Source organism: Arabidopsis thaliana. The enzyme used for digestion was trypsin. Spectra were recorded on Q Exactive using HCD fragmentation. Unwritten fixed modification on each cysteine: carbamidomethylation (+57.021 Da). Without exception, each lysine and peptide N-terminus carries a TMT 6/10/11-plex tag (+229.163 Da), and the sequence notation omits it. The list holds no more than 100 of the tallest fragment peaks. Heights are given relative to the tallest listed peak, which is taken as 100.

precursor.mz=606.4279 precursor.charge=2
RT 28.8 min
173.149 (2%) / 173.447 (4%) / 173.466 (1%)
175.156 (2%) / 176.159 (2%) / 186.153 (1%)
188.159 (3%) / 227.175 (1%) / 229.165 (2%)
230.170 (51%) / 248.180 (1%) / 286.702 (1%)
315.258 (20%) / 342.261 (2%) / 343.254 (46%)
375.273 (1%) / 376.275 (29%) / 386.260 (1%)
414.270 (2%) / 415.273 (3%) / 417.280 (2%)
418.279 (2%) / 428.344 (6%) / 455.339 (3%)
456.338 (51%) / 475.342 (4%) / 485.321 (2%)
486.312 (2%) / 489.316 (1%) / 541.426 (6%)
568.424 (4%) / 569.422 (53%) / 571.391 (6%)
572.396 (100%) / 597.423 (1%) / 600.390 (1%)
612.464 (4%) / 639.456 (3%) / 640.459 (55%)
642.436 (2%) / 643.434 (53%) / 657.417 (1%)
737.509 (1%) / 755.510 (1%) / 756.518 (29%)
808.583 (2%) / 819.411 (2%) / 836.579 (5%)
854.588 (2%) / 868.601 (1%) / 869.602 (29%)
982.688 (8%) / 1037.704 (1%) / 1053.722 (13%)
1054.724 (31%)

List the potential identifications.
{"LLLAPVK": "almost certain, 99%"}

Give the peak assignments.
y3 572.40, b4 640.46, y4 643.43, b3 569.42, whole tag 230.17, b2 456.34, b1 343.25, y1 376.28, y6 869.60, y5 756.52, a1 315.26, a2 428.34, a3 541.43, b6 836.58, y2 475.34, a4 612.46, a6 808.58, internal LL 227.18, b5 737.51, p-H2O++ 597.42